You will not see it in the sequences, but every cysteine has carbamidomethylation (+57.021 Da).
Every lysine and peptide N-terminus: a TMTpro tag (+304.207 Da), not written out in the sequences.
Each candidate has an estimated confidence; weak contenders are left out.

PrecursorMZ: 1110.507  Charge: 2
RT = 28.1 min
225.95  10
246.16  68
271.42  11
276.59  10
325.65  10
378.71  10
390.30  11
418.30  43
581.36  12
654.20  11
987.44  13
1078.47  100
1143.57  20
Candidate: LYQSCADPTGCGTGSDAR [0.60]
Fragment assignments: {"y2": 246.16, "a1": 390.30, "b1": 418.30, "b2": 581.36, "y11": 1078.47}

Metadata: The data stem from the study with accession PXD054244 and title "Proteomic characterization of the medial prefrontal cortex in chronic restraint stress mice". The sample was taken from Mus musculus. Experimental condition: material: medial prefrontal cortex. Digestion enzyme: trypsin. Instrument for these spectra: Orbitrap Fusion Lumos.